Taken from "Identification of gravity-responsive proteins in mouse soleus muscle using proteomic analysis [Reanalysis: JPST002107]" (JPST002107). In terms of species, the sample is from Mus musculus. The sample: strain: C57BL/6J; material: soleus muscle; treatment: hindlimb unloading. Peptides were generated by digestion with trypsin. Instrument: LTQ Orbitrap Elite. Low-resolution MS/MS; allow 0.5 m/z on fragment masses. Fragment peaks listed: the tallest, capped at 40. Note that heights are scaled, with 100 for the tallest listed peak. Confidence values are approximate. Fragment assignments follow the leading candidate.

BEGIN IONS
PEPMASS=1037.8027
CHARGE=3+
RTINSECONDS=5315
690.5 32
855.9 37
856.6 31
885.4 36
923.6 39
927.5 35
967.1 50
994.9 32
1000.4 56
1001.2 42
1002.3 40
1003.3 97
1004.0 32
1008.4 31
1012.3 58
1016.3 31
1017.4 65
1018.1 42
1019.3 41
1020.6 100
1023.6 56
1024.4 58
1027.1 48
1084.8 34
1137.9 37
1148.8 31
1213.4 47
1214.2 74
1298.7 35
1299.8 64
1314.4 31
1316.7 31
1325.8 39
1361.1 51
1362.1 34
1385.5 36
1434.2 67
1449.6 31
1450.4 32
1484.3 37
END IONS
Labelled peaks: b15++ = 855.9 | y23+++ = 885.4 | y24+++ = 923.6 | y26+++ = 1000.4 | y19++ = 1084.8 | y20++ = 1148.8 | y21++ = 1213.4 | y11 = 1314.4 | b12 = 1316.7 | y25++ = 1449.6
Proposed peptide: LTEDEVEKLMAGQEDSNGC(cam)INYEAFVK with a sodium ion in place of a proton (+21.982 Da) (unlocalised) (prob. 40%)
Neutral mass: 3110.386 Da